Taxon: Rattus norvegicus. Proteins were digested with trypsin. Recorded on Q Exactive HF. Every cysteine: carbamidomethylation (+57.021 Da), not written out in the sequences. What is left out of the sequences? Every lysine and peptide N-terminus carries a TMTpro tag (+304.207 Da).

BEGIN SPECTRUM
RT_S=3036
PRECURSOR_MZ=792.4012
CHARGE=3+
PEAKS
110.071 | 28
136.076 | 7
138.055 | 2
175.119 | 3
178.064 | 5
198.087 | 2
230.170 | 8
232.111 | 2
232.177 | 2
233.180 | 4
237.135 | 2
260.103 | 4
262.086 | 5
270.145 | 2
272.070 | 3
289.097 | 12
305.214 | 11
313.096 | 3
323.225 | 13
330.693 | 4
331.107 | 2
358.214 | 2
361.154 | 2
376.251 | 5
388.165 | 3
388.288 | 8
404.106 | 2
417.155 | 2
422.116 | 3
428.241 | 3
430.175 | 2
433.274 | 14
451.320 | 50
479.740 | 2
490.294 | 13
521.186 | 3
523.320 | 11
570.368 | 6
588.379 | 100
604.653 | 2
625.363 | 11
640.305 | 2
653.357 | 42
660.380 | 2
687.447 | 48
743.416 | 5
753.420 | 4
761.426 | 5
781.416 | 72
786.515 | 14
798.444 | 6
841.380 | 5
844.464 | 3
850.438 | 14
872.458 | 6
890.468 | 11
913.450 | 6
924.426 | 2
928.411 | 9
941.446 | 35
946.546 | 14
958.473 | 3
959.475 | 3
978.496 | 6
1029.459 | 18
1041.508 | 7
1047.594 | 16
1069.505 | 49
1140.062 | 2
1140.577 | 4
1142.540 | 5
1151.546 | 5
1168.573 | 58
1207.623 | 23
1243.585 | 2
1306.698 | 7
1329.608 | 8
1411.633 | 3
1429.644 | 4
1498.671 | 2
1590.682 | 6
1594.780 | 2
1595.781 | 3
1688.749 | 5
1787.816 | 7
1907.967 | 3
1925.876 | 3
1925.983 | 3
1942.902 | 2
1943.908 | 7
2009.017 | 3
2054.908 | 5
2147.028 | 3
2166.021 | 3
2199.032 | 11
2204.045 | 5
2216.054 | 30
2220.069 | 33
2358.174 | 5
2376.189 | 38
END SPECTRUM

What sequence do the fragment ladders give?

The precursor at m/z 792.4012 with charge 3+ has a neutral mass of 2374.182 Da.

From the C-terminus, the y series, with water plus one proton (19.018) as its origin:
y1 451.320: +432.302 = K(+304.21)
y2 588.379: +137.059 = H
y3 687.447: +99.068 = V
y4 786.515: +99.068 = V
y5 946.546: +160.031 = C(+57.02)
y6 1047.594: +101.048 = T
y7 1207.623: +160.029 = C(+57.02)
y8 1306.698: +99.075 = V
y10 1594.780: +288.082 = tentatively C(+57.02) + Q, order unknown
How far from the last y ion to MH+? 780.41 = an unresolved gap

b series, N-terminal end first, starting from the mass of a proton (1.007):
b1 433.274: +432.267 = Q with the terminal +304.21
b2 490.294: +57.020 = G
b3 653.357: +163.063 = Y
b4 781.416: +128.059 = Q
b5 941.446: +160.030 = C(+57.02)
b6 1069.505: +128.059 = Q
b7 1168.573: +99.068 = V
b9 1429.644: +261.071 = tentatively C(+57.02) + T, or M(+15.99) + N, order unknown
b11 1688.749: +259.105 = tentatively C(+57.02) + V, or M + Q, order unknown
b12 1787.816: +99.067 = V
Going from the last b ion to the whole peptide (MH+ minus water): 569.36 = tentatively H + K(+304.21), order unknown

The assignment is QGYQCQVCTCVVHK, and calculation gives its mass as 2374.184 Da.

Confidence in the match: 99%
Fragment annotation: {"immonium H": 110.071, "immonium Y": 136.076, "int VH": 237.135, "int CT": 262.086, "int QC": 289.097, "whole tag": 305.214, "int VCT": 361.154, "int CQV": 388.165, "int CTC-H2O": 404.106, "int QCQ": 417.155, "int CTC": 422.116, "b1": 433.274, "y1": 451.320, "b2": 490.294, "int VCTC": 521.186, "y2-H2O": 570.368, "y2": 588.379, "a3": 625.363, "b3": 653.357, "y3": 687.447, "a4": 753.420, "b4": 781.416, "y4": 786.515, "a5": 913.450, "b5-NH3": 924.426, "b5": 941.446, "y5": 946.546, "a6": 1041.508, "y6": 1047.594, "b6": 1069.505, "a7": 1140.577, "b7-NH3": 1151.546, "b7": 1168.573, "y7": 1207.623, "y8": 1306.698, "b9-H2O": 1411.633, "b9": 1429.644, "y10": 1594.780, "y10 M+1": 1595.781, "b11": 1688.749, "b12": 1787.816}